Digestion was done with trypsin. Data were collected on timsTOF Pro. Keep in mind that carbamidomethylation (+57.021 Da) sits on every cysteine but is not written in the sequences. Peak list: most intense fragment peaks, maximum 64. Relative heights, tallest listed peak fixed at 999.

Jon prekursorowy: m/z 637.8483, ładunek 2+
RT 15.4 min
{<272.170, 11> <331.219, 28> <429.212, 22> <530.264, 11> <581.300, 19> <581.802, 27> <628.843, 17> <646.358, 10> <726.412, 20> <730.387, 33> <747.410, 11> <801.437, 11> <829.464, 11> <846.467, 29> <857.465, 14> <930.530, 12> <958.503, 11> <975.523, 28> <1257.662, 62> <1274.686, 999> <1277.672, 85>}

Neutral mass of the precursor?
Taking the proton mass 1.00728 off the m/z and then multiplying by 2 gives 1273.682 Da.

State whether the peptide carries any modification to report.
The answer is no.

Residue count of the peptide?
10 residues long.

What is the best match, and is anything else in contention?
1. LWEVTVTDRR | 0.99

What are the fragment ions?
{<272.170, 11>[unknown] <331.219, 28>[y2] <429.212, 22>[b3] <530.264, 11>[y4-NH3] <581.300, 19>[y9²⁺] <581.802, 27>[unknown] <628.843, 17>[parent-H2O²⁺] <646.358, 10>[y5] <726.412, 20>[unknown] <730.387, 33>[y6-NH3] <747.410, 11>[y6] <801.437, 11>[unknown] <829.464, 11>[y7-NH3] <846.467, 29>[y7] <857.465, 14>[unknown] <930.530, 12>[unknown] <958.503, 11>[y8-NH3] <975.523, 28>[y8] <1257.662, 62>[unknown] <1274.686, 999>[parent] <1277.672, 85>[unknown]}